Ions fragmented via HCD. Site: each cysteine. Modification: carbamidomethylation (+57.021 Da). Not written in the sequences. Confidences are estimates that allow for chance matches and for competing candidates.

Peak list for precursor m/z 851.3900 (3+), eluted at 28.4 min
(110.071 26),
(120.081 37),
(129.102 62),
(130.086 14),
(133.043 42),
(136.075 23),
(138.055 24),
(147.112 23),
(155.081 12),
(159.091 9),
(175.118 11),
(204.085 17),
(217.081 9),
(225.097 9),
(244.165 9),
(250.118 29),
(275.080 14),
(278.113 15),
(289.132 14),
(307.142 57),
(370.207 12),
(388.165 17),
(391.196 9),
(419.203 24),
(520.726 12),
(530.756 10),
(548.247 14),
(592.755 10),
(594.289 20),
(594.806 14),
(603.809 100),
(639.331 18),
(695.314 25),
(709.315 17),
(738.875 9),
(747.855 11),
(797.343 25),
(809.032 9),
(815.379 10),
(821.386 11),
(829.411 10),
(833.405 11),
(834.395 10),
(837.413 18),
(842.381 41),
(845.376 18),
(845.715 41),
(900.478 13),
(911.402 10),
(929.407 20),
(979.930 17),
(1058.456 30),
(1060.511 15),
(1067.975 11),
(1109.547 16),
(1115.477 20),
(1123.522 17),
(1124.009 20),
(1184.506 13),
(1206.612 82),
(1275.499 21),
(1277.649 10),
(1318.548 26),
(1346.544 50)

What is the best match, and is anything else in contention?
1) RFDEFFSEGCAPGSKKDSSLCK [99%]

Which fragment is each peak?
603.809,y11^2
1206.612,y11
129.102,y1-H2O
307.142,y2
1346.544,b11
133.043,imm C(cam)
845.715,p-NH3^3
842.381,b6
120.081,imm F
1058.456,b8
1318.548,a11
695.314,b5
419.203,b3
147.112,y1
1275.499,b10
1115.477,b9
929.407,b7
594.289,y5
639.331,y12^2
837.413,y7
845.376,p-H2O^3
1123.522,b20^2
709.315,y6
979.930,b17^2
1109.547,y10
594.806,y11-H2O^2
289.132,y5-NH3^2
548.247,b4
130.086,y1-NH3
370.207,int PGSK
155.081,int PG
520.726,b8-H2O^2
747.855,y14^2
911.402,b7-H2O
1277.649,y12
217.081,int SE